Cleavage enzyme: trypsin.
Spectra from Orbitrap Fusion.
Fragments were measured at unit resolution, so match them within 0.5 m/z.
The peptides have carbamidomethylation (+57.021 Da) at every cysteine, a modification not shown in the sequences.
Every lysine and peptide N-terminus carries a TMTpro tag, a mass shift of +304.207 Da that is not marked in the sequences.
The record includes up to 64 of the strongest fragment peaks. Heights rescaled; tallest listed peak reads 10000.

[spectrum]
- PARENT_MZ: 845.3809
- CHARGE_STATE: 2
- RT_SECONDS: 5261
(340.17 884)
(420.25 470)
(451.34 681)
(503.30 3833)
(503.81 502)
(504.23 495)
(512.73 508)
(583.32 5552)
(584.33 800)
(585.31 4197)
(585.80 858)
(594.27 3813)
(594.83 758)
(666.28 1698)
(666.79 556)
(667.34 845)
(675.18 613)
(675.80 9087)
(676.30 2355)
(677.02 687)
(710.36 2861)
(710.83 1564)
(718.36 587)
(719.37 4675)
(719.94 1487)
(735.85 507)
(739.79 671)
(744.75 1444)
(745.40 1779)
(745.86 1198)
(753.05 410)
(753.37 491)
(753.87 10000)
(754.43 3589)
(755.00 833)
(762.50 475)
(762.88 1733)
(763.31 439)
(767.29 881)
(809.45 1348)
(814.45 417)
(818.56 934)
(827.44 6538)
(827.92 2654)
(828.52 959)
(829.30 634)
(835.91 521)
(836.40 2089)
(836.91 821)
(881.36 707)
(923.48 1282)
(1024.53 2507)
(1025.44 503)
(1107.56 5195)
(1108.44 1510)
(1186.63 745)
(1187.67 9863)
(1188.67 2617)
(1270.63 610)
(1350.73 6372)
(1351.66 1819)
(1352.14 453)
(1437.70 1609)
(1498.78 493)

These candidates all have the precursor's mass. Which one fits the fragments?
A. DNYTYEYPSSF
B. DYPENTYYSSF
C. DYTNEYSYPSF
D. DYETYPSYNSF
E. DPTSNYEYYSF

Chosen: B (DYPENTYYSSF). In terms of matched b and y ions, the counts are 5 for A, 15 for B, 6 for C, 5 for D and 3 for E.

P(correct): 99%
Annotation: y3 = 340.17 | y4 = 503.30 | y5 = 666.28 | y6 = 767.29 | y7 = 881.36 | y9 = 1107.56 | y10 = 1270.63 | b1 = 420.25 | b2 = 583.32 | b4 = 809.45 | b5 = 923.48 | b6 = 1024.53 | b7 = 1187.67 | b8 = 1350.73 | b9 = 1437.70 | precursor-H2O(2+) = 836.40 | b2 M+1 = 584.33 | b6 M+1 = 1025.44 | y9 M+1 = 1108.44 | b7 M+1 = 1188.67 | b8 M+1 = 1351.66